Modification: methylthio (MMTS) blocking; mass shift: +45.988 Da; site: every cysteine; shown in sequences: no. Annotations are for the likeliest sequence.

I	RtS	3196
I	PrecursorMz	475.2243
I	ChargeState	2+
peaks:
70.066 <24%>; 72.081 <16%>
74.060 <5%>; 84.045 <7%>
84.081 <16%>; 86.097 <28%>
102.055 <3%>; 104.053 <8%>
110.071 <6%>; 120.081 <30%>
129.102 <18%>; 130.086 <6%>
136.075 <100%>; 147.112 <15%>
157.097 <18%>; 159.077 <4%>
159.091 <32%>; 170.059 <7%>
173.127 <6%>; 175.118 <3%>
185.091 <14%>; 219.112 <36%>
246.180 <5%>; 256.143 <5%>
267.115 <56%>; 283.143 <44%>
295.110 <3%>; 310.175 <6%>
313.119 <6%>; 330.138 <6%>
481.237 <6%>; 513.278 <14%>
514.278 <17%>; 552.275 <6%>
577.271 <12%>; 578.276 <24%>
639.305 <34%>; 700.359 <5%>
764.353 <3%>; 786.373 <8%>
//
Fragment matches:
84.081 immonium K-NH3
120.081 immonium F
129.102 y1-H2O
130.086 y1-NH3
136.075 immonium Y
147.112 y1
283.143 a2
310.175 y2
330.138 internal-SAGN
481.237 y4
552.275 y5
639.305 y6
786.373 y7
Peptide call: YFSAGNYK
Confidence: secure, 99%
Elemental formula: C45H60N10O13
Intensity explained: 45%
Protein match: Probable mannosyltransferase KTR3 (KTR3, P38130)
Position in protein: 392-399
Precursor neutral mass: 948.434 Da
Residues the ladder does not order: G5-N6

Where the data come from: The sample was obtained from Saccharomyces cerevisiae. Peptides were produced with trypsin as the protease. Run on Q Exactive.